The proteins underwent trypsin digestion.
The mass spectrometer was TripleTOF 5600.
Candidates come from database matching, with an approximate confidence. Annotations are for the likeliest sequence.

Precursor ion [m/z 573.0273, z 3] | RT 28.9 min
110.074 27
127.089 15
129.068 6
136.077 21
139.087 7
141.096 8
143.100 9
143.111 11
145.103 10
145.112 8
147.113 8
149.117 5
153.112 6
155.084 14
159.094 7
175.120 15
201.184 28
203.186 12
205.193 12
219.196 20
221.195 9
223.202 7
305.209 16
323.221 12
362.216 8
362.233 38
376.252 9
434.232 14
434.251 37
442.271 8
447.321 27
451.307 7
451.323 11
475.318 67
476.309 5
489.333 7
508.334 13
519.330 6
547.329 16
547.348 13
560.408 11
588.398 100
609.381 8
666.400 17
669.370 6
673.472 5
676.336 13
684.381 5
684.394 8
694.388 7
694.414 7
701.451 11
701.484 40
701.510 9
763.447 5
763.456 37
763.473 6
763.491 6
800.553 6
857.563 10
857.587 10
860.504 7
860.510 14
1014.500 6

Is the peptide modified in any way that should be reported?
Yes, it carries an iTRAQ 8-plex tag on the N-terminus and an iTRAQ 8-plex tag on K12.

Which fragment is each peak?
intact tag	305.209
b1	362.233
a2	447.321
y1	451.323
b2	475.318
y2	508.334
a3	560.408
b3	588.398
y3	609.381
y4	666.400
b4	701.484
y5	763.456
b5	800.553
b6	857.587
y6	860.510

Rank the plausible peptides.
- [iTRAQ8plex]-GILLVGPPGTGK[iTRAQ8plex] | 0.99

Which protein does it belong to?
AAA+ ATPase domain-containing protein (YME1L1, A0ABI7YY45), residues 316 to 327.

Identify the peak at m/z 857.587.
The signal at m/z 857.587 is annotated b6: the first 6 residues (GILLVG), charge 1+.